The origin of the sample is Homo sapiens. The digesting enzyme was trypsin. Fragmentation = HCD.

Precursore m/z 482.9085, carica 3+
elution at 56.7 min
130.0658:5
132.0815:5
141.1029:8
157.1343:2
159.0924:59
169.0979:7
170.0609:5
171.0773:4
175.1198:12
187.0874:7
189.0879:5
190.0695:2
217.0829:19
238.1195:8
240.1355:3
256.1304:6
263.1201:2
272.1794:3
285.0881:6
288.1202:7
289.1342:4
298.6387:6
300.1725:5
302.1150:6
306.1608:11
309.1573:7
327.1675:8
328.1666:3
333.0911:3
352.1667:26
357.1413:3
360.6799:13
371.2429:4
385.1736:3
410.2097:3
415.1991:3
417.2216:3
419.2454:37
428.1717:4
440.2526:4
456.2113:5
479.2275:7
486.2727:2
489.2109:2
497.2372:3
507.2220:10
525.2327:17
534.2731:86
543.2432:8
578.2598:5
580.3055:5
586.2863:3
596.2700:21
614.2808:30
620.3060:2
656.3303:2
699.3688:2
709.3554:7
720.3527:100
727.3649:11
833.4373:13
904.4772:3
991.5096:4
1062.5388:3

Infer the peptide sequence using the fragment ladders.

The precursor at m/z 482.9085, charge 3+, has a neutral mass of 1445.704 Da.

In the y series, reading runs from the C-terminus and begins at water plus a proton (19.018):
y1 175.1198: +156.1020 = R
y2 306.1608: +131.0410 = M
y3 419.2454: +113.0846 = L/I
y4 534.2731: +115.0277 = D
y5 720.3527: +186.0796 = W
y6 833.4373: +113.0846 = L/I
y7 904.4772: +71.0399 = A
y8 991.5096: +87.0324 = S
y9 1062.5388: +71.0292 = A
How far from the last y ion to MH+? 384.17 = a stretch of undetermined residues

b-ion series, N-terminus onward, starting at 1.007 (a proton):
b2 217.0829: +216.0756 = a gap, perhaps D + T, or E + S
b3 288.1202: +71.0373 = A
b4 385.1736: +97.0534 = P
b5 456.2113: +71.0377 = A
b6 543.2432: +87.0319 = S
b7 614.2808: +71.0376 = A
b8 727.3649: +113.0841 = L/I

Together the steps give [gap 216.0756]APASALWDLMR, with each open stretch written as its mass. L = Leu or Ile.

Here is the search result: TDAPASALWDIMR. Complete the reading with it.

Gap 216.0756 -> TD (216.075)
The whole peptide comes to 1445.697 Da, against 1445.704 measured.

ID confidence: 0.99
Fragment annotation: int(AP-CO) = 141.1029, Imm-W = 159.0924, int(AP) = 169.0979, y1 = 175.1198, a2 = 189.0879, b2 = 217.0829, int(PAS-H2O) = 238.1195, int(APA) = 240.1355, int(PAS) = 256.1304, int(LW-CO) = 272.1794, b3 = 288.1202, y2-NH3 = 289.1342, int(LW) = 300.1725, int(WD) = 302.1150, y2 = 306.1608, int(APAS) = 327.1675, y5-NH3²⁺ = 352.1667, y5²⁺ = 360.6799, b4 = 385.1736, int(LWD) = 415.1991, y6²⁺ = 417.2216, y3 = 419.2454, int(PASAL) = 440.2526, b5 = 456.2113, b6-H2O = 525.2327, y4 = 534.2731, b6 = 543.2432, y10²⁺ = 580.3055, a7 = 586.2863, b7-H2O = 596.2700, b7 = 614.2808, a8 = 699.3688, b8-H2O = 709.3554, y5 = 720.3527, b8 = 727.3649, y6 = 833.4373, y7 = 904.4772, y8 = 991.5096, y9 = 1062.5388